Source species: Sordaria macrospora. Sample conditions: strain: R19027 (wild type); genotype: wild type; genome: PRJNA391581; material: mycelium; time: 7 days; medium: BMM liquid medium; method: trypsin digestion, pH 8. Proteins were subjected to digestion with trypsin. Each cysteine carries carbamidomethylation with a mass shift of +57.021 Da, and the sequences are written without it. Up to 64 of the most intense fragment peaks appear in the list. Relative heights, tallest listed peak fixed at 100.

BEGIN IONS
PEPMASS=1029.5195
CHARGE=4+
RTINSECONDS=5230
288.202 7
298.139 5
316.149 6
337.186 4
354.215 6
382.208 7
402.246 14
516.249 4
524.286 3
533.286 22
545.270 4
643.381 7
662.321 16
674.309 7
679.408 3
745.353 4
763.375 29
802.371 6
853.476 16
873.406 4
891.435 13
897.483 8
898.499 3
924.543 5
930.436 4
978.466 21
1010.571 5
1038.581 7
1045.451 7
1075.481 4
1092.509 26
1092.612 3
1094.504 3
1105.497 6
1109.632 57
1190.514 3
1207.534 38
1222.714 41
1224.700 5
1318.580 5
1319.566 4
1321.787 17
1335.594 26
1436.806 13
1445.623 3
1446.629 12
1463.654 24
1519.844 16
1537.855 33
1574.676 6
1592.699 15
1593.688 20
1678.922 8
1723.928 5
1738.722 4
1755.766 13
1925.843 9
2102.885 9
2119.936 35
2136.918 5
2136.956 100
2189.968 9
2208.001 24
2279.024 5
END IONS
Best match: VLSTGGKPIANAIVDTWLAAPNGLYEQQDNSQTEMNLR
Conf.: 99%
Elemental formula: C178H284N50O60S; Calculated monoisotopic mass: 4114.0430 Da; Mass error: +1.4 ppm; Cleavages seen: 26 of 37; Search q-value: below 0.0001; Protein match: Uncharacterized protein (SMACR_00141, A0A8S8ZJ23); Residues: 177-214; Species: Sordaria macrospora; Observed mass: 4114.049 Da
Fragment assignments:
* 288.202 = y2
* 298.139 = internal VDT-H2O
* 316.149 = internal VDT
* 382.208 = internal PNGL
* 402.246 = y3
* 533.286 = y4
* 545.270 = internal PNGLY
* 643.381 = b7
* 662.321 = y5
* 674.309 = internal PNGLYE
* 763.375 = y6
* 853.476 = b17-H2O++
* 891.435 = y7
* 924.543 = b10
* 978.466 = y8
* 1038.581 = b11
* 1075.481 = y9-NH3
* 1092.509 = y9
* 1092.612 = b12-NH3
* 1109.632 = b12
* 1190.514 = y10-NH3
* 1207.534 = y10
* 1222.714 = b13
* 1318.580 = y11-NH3
* 1321.787 = b14
* 1335.594 = y11
* 1436.806 = b15
* 1445.623 = y12-H2O
* 1446.629 = y12-NH3
* 1463.654 = y12
* 1519.844 = b16-H2O
* 1537.855 = b16
* 1574.676 = y13-H2O
* 1592.699 = y13
* 1723.928 = b17
* 1738.722 = y14-NH3
* 1755.766 = y14
* 1925.843 = y16
* 2119.936 = y18-NH3
* 2136.956 = y18
* 2189.968 = y19-H2O
* 2208.001 = y19
* 2279.024 = y20